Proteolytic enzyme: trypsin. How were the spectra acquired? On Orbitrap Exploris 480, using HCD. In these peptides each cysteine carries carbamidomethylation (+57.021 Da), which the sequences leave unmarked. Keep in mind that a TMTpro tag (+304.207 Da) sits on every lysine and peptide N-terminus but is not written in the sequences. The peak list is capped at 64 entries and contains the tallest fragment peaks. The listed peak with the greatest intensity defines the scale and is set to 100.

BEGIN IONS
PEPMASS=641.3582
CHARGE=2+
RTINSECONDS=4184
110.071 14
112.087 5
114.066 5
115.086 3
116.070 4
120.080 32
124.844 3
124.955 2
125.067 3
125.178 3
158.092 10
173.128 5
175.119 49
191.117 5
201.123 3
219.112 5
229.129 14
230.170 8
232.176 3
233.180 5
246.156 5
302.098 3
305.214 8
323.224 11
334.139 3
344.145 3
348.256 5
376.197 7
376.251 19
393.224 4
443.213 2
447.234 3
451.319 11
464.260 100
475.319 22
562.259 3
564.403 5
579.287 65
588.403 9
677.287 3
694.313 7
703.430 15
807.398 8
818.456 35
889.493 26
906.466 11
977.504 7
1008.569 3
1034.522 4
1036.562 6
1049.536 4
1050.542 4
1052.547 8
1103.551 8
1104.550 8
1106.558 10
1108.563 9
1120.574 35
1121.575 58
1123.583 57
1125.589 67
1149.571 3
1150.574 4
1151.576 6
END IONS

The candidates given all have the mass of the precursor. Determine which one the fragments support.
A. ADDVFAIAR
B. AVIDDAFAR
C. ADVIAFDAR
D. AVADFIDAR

B, i.e. AVIDDAFAR.

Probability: 99%
Ions assigned: 175.119 -> y(1), 246.156 -> y(2), 393.224 -> y(3), 464.260 -> y(4), 579.287 -> y(5), 694.313 -> y(6), 807.398 -> y(7), 906.466 -> y(8), 376.251 -> b(1), 475.319 -> b(2), 588.403 -> b(3), 703.430 -> b(4), 818.456 -> b(5), 889.493 -> b(6), 1036.562 -> b(7), 158.092 -> y(1)-17, 229.129 -> y(2)-17, 376.197 -> y(3)-17, 447.234 -> y(4)-17, 562.259 -> y(5)-17, 677.287 -> y(6)-17, 348.256 -> a(1), 1008.569 -> a(7), 191.117 -> internal AF-28, 219.112 -> internal AF, 302.098 -> internal DDA, 334.139 -> internal DAF, 344.145 -> internal IDD, 443.213 -> internal VIDD, 112.087 -> Imm-R-17, 120.080 -> Imm-F, 305.214 -> tag ion